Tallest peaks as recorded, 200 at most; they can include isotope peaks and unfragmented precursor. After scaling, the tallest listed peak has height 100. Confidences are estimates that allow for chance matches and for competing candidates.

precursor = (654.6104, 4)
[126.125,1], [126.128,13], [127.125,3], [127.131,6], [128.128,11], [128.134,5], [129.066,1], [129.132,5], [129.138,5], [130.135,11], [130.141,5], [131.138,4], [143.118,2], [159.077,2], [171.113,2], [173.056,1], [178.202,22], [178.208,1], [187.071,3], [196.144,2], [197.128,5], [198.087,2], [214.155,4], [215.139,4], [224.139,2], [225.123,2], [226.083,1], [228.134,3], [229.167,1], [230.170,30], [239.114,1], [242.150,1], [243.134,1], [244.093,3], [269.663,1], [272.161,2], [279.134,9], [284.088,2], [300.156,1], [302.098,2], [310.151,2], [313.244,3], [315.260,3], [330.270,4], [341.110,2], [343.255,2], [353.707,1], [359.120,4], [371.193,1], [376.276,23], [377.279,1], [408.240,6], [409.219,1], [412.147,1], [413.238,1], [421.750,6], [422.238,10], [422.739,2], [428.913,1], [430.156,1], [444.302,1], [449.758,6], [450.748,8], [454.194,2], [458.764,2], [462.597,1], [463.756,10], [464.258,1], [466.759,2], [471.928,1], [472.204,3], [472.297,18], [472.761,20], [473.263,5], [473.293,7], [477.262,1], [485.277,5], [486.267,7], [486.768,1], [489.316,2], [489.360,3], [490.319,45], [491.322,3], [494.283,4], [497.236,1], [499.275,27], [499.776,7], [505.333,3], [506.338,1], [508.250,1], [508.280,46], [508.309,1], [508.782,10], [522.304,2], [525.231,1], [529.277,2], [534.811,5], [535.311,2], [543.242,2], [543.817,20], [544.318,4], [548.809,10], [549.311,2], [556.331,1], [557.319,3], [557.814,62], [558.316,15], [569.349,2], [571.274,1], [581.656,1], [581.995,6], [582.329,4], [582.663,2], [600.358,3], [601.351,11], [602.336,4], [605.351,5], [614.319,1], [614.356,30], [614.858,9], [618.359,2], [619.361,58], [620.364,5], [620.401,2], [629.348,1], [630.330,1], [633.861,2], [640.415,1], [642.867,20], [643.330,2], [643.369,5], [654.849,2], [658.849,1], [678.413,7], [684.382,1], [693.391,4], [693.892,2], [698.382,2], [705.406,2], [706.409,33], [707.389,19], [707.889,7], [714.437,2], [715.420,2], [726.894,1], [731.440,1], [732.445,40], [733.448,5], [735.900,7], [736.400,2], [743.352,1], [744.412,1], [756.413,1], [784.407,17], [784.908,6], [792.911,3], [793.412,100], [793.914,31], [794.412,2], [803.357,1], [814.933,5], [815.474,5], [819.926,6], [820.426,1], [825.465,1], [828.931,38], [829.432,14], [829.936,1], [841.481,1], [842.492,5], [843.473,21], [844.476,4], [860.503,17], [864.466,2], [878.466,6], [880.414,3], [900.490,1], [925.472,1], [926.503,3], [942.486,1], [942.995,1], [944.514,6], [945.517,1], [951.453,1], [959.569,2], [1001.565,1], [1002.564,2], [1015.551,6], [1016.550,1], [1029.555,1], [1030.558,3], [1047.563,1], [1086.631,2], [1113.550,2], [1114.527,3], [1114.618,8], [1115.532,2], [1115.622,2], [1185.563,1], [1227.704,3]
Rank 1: (+229.16)-IEPHHTAVLGEGDAVQLENK(+229.16)
Confidence in the match: 99%
Also possible: -
Molecular formula: C109[13C]8H189N29[15N]2O36
Mass error: +0.2 ppm
Explained intensity: 82%
Bond coverage: 19 of 19
Taxon: Mus musculus
Neutral mass: 2614.412 Da
Stretches of unproven order: none
Marked peaks:
* 126.13 = reporter
* 126.13 = reporter
* 127.13 = reporter
* 127.13 = reporter
* 128.13 = reporter
* 128.13 = reporter
* 129.13 = reporter
* 129.14 = reporter
* 130.14 = reporter
* 130.14 = reporter
* 131.14 = reporter
* 143.12 = internal AV-CO
* 159.08 = internal GE-CO
* 171.11 = internal AV
* 173.06 = internal GD
* 187.07 = internal GE
* 214.16 = internal QL-CO
* 215.14 = internal LE-CO
* 225.12 = internal LE-H2O
* 226.08 = internal EN-H2O
* 228.13 = internal VQ
* 230.17 = cleaved tag
* 239.11 = internal HT
* 242.15 = internal QL
* 243.13 = internal LE
* 244.09 = internal EN
* 272.16 = internal TAV
* 284.09 = internal EGD-H2O
* 300.16 = internal LGE
* 302.10 = internal EGD
* 310.15 = internal HTA
* 315.26 = a1
* 343.26 = b1
* 353.71 = b4^2
* 359.12 = internal GEGD
* 371.19 = internal QLE
* 376.28 = y1
* 377.28 = y1 isotope
* 409.22 = internal HTAV
* 421.75 = y5-H2O^2
* 422.24 = b5^2
* 422.74 = b5^2 isotope
* 428.91 = b10^3
* 444.30 = a2
* 463.76 = b6-H2O^2
* 464.26 = b6-H2O^2 isotope
* 471.93 = b11^3
* 472.30 = b2
* 472.76 = b6^2
* 473.26 = b6^2 isotope
* 473.29 = y2-NH3
* 490.32 = y2
* 491.32 = y2 isotope
* 499.28 = b7-H2O^2
* 499.78 = b7-H2O^2 isotope
* 508.28 = b7^2
* 508.78 = b7^2 isotope
* 529.28 = b13^3
* 548.81 = b8-H2O^2
* 549.31 = b8-H2O^2 isotope
* 557.81 = b8^2
* 558.32 = b8^2 isotope
* 569.35 = b3
* 601.35 = y3-H2O
* 602.34 = y3-NH3
* 605.35 = b9-H2O^2
* 614.36 = b9^2
* 614.86 = b9^2 isotope
* 619.36 = y3
* 620.36 = y3 isotope
* 633.86 = b10-H2O^2
* 642.87 = b10^2
* 643.33 = internal PHHTAV
* 643.37 = b10^2 isotope
* 678.41 = a4
* 698.38 = b11-H2O^2
* 706.41 = b4
* 707.39 = b11^2
* 707.89 = b11^2 isotope
* 714.44 = y4-H2O
* 715.42 = y4-NH3
* 726.89 = b12-H2O^2
* 732.45 = y4
* 733.45 = y4 isotope
* 735.90 = b12^2
* 736.40 = b12^2 isotope
* 784.41 = b13-H2O^2
* 784.91 = b13-H2O^2 isotope
* 793.41 = b13^2
* 793.91 = b13^2 isotope
* 794.41 = b13^2 2nd isotope
* 815.47 = a5
* 819.93 = b14-H2O^2
* 820.43 = b14-H2O^2 isotope
* 825.47 = b5-H2O
* 828.93 = b14^2
* 829.43 = b14^2 isotope
* 829.94 = b14^2 2nd isotope
* 842.49 = y5-H2O
* 843.47 = b5
* 844.48 = b5 isotope
* 860.50 = y5
* 878.47 = b15^2
* 926.50 = b6-H2O
* 942.49 = b16^2
* 943.00 = b16^2 isotope
* 944.51 = b6
* 945.52 = b6 isotope
* 959.57 = y6
* 1015.55 = b7
* 1016.55 = b7 isotope
* 1086.63 = a8
* 1114.62 = b8
* 1115.62 = b8 isotope
* 1227.70 = b9

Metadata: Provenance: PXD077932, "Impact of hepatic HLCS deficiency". The sample comes from Mus musculus. Experimental condition: run type: fraction series; material: liver; genotype: Hlcs floxed; time: 24 h fasted; tmt mix: eGFP-injected control and iCre-injected Hlcs liver knockout; fraction: 15. For digestion, trypsin was used. Note that the data were acquired on Orbitrap Fusion Lumos with HCD fragmentation.